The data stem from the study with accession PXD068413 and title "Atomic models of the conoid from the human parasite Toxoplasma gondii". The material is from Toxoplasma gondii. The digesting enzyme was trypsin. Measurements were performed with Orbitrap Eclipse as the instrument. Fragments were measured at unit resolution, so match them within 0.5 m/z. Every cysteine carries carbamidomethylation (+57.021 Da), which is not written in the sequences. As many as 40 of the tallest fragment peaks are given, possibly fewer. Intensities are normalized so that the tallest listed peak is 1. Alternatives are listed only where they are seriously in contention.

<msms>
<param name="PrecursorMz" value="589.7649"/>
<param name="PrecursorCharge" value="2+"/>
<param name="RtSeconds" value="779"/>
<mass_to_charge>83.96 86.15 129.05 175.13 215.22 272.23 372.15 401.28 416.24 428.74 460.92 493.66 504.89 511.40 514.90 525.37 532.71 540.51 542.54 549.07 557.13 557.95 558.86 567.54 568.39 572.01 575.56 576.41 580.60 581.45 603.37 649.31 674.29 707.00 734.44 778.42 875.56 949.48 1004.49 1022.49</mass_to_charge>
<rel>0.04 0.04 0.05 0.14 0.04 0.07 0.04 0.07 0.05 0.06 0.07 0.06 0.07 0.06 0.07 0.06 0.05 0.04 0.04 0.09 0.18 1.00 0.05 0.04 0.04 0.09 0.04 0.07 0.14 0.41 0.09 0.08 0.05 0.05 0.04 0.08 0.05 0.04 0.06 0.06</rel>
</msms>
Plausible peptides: {"REDSDALCGR": 0.99}
Molecular formula: C44H75N17O19S
Calculated monoisotopic mass: 1177.5146 Da
Explained intensity: 21%
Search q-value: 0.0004
Protein match: Guanylate-binding protein, N-terminal domain-containing protein (TGME49_304990, A0A125YQM6)
Location: 579-588
Precursor neutral mass: 1177.515 Da
Order not fixed by the main ion series: E2-D3, S4-D5, L7-G9
Matched peaks:
  175.13 y1+
  576.41 y5+
  778.42 y7+
  1022.49 y9+
  401.28 b3+
  603.37 b5+
  674.29 b6+
  215.22 y2-NH3+
  875.56 y8-H2O+
  580.60 precursor-H2O++
  86.15 immonium L/I